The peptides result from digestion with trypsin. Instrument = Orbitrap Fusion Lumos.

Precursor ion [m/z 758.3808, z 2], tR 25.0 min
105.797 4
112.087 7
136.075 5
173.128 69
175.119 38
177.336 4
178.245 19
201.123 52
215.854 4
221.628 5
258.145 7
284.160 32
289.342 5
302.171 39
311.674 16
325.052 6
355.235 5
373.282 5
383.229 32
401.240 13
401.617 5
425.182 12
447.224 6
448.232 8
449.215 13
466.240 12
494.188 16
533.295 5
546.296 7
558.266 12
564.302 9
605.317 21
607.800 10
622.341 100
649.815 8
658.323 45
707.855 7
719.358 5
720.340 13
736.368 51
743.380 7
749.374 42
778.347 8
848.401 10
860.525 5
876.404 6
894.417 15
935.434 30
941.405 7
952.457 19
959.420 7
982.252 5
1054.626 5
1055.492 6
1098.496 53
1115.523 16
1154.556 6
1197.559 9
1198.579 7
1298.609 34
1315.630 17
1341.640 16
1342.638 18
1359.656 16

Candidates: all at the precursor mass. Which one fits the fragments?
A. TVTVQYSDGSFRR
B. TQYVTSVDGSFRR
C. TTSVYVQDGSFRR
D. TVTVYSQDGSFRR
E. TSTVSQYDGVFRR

Choice D (TVTVYSQDGSFRR). b and y ions matched in the spectrum: 13 for A, 5 for B, 5 for C, 15 for D and 3 for E.

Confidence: firm, 99%
Annotated peaks: 175.119 y1; 622.341 y5; 952.457 y8; 1115.523 y9; 558.266 y9++; 607.800 y10++; 1315.630 y11; 658.323 y11++; 707.855 y12++; 201.123 b2; 302.171 b3; 401.240 b4; 564.302 b5; 894.417 b8; 1341.640 b12; 605.317 y5-NH3; 719.358 y6-H2O; 720.340 y6-NH3; 848.401 y7-NH3; 935.434 y8-NH3; 1098.496 y9-NH3; 1197.559 y10-NH3; 1298.609 y11-NH3; 649.815 y11-NH3++; 284.160 b3-H2O; 383.229 b4-H2O; 546.296 b5-H2O; 876.404 b8-H2O; 173.128 a2; 749.374 p-H2O++; 448.232 internal GSFR; 494.188 internal YSQD; 112.087 immonium R-NH3; 136.075 immonium Y; 1342.638 b12 isotope